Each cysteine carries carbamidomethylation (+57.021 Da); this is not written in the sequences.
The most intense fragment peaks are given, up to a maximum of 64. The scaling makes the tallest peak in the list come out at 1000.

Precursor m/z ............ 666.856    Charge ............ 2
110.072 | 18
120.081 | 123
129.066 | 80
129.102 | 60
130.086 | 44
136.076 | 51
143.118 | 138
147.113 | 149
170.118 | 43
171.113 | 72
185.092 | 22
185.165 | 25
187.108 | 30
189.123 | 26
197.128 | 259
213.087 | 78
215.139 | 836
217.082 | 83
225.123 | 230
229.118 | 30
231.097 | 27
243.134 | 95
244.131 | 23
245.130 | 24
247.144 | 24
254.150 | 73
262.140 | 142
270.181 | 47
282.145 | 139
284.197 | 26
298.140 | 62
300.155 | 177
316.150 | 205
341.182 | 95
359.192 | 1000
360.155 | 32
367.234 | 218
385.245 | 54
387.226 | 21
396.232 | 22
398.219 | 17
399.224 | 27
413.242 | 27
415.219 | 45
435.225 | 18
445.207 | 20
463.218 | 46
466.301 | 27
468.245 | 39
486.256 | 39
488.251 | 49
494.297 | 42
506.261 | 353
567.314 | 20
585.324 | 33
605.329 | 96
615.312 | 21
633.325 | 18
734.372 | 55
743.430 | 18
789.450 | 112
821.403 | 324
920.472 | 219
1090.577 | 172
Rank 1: EIGLVSEVFPDK, probability 0.99
Share of listed intensity explained: 81% | Backbone bonds with an ion: 10 of 11
Peak annotations:
- 120.081: Imm-F
- 129.102: y1-H2O
- 130.086: y1-NH3
- 143.118: int IG-CO
- 147.113: y1
- 171.113: int IG
- 185.092: int PD-CO
- 187.108: int VS
- 213.087: int PD
- 215.139: a2
- 217.082: int SE
- 225.123: b2-H2O
- 229.118: int EV
- 243.134: b2
- 244.131: y2-H2O
- 245.130: int FP
- 247.144: int VF
- 262.140: y2
- 270.181: int GLV
- 282.145: b3-H2O
- 284.197: int IGL
- 298.140: int VSE-H2O
- 300.155: b3
- 316.150: int VSE
- 341.182: y3-H2O
- 359.192: y3
- 360.155: int FPD
- 385.245: a4
- 413.242: b4
- 415.219: int VSEV
- 463.218: int SEVF
- 488.251: y4-H2O
- 494.297: b5-H2O
- 506.261: y4
- 605.329: y5
- 734.372: y6
- 821.403: y7
- 920.472: y8
- 1090.577: y10

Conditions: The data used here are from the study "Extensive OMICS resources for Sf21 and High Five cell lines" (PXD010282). Organisms in this study: Spodoptera frugiperda and Trichoplusia ni. Sample details: strain: Sf21; material: cells; extract: tryptic peptides, high pH reversed-phase prefractionated; method: MaxQuant Andromeda peak list, HCD FTMS. Proteins were cut into peptides with trypsin. Charge deconvolution was applied to those fragments whose charge was readable.